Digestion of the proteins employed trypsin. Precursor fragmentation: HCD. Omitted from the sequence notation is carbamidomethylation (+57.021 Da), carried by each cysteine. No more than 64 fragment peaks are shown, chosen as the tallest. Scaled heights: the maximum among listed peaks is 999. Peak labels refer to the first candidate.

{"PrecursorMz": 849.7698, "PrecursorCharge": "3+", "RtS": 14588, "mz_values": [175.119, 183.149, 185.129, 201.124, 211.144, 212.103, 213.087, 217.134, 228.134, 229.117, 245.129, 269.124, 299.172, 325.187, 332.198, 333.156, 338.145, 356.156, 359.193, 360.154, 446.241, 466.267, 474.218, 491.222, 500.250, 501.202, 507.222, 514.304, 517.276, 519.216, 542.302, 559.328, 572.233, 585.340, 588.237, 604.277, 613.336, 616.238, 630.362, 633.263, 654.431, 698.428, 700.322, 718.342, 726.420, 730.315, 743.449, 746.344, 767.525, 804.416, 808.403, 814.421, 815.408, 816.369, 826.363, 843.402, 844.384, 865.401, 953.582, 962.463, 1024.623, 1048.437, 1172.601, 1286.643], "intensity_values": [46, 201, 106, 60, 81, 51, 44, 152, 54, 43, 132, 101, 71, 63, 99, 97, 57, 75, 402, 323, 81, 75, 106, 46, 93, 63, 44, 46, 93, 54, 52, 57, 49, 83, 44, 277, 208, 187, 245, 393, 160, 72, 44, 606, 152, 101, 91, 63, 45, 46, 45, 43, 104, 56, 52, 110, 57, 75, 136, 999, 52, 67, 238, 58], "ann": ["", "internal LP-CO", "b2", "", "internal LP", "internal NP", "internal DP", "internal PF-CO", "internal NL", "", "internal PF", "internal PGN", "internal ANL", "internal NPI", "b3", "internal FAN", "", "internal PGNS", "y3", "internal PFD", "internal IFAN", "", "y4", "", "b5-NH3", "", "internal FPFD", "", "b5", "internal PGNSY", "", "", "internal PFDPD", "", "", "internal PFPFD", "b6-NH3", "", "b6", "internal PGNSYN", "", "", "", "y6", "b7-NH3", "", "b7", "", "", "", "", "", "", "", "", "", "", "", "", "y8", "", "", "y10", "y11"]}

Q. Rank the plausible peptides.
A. AIFANLLPGNSYNPIPFPFDPDK
Est. probability: 99%
Other contenders: none close

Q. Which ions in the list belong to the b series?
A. b2, b3, b5, b6 and b7.